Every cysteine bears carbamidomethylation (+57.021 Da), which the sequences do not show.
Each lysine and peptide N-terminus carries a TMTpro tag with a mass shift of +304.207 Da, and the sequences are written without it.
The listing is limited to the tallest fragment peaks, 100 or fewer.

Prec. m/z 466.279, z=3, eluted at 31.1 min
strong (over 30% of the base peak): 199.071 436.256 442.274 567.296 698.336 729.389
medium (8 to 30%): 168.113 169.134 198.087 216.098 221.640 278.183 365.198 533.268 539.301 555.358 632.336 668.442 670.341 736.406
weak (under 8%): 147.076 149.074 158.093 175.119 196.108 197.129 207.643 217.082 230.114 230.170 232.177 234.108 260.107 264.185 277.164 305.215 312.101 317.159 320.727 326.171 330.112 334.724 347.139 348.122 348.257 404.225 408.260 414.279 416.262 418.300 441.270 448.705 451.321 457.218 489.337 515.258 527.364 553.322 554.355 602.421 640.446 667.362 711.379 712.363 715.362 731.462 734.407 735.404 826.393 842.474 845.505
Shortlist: {"HLLPVETQR": "99%"}
Mods: only the fixed ones; Chemical formula: C56[13C]7H106N16[15N]2O17; Calculated mass: 1395.8159 Da; Matched intensity: 46%; Protein: Cytoplasmic dynein 1 heavy chain 1 (Dync1h1, Q9JHU4); Location: 1557-1565; Organism: Mus musculus; Measured neutral mass: 1395.815 Da; Residues the ladder does not order: T7-Q8
Matched peaks: {"y(1)": 175.119, "y(3)": 404.225, "y(4)": 533.268, "y(5)": 632.336, "y(6)": 729.389, "y(6)^2+": 365.198, "y(7)": 842.474, "b(1)": 442.274, "b(1)^2+": 221.640, "b(2)": 555.358, "b(2)^2+": 278.183, "b(3)": 668.442, "b(3)^2+": 334.724, "y(1)-NH3": 158.093, "y(4)-H2O": 515.258, "y(6)-H2O": 711.379, "y(6)-NH3": 712.363, "a(1)": 414.279, "a(2)": 527.364, "a(3)": 640.446, "int. PV-CO": 169.134, "int. PV": 197.129, "int. TQ": 230.114, "int. PVE": 326.171, "intact tag": 305.215}

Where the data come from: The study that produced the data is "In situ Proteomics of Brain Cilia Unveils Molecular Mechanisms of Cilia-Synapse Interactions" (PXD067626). The sample derives from Mus musculus. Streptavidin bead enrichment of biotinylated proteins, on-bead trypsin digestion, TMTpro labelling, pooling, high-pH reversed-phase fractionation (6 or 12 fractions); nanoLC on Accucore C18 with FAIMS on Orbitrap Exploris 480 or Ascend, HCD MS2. Conditions of this sample: extract: streptavidin-enriched biotinylated proteins; fraction: fraction 6. Proteins were digested with trypsin. Fragmentation used: HCD.